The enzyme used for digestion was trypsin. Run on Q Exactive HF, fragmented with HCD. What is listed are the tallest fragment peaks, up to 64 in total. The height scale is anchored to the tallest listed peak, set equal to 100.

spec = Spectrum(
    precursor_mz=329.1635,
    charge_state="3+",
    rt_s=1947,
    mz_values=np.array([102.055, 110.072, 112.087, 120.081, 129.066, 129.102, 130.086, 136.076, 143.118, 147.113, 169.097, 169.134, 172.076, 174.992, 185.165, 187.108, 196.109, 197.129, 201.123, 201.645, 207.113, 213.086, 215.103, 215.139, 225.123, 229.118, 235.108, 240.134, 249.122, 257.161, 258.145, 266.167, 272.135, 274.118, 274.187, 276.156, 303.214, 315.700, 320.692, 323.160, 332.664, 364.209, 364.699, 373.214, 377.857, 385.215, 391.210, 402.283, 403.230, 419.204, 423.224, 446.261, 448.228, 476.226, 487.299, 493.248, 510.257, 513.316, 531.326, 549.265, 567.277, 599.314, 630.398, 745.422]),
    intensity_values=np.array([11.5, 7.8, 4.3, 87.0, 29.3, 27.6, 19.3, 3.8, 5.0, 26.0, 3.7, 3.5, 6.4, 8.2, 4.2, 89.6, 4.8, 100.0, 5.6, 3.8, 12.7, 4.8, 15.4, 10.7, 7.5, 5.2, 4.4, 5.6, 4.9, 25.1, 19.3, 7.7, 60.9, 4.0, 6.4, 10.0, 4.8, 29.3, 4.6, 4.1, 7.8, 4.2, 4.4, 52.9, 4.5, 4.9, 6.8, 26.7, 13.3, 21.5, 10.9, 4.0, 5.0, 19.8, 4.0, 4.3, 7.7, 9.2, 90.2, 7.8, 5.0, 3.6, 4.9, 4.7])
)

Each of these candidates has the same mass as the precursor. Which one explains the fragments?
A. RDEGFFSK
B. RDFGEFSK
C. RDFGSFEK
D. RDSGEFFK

Answer: C
b and y ions matched to peaks: 2 for A, 6 for B, 8 for C and 2 for D.

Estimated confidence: confident
Fragment matches: 102.055 is imm(E), 112.087 is imm(R-NH3), 120.081 is imm(F), 129.102 is y1-H2O, 130.086 is y1-NH3, 147.113 is y1, 258.145 is y2-H2O, 272.135 is b2, 276.156 is y2, 323.160 is prec-H2O 3+, 391.210 is a3, 419.204 is b3, 423.224 is y3, 448.228 is a4, 476.226 is b4, 510.257 is y4, 549.265 is y5-H2O, 567.277 is y5
Probable second peptide in the scan: EIDVEVRK (3+), giving 303.214 is y2, 402.283 is y3, 531.326 is y4, 630.398 is y5, 745.422 is y6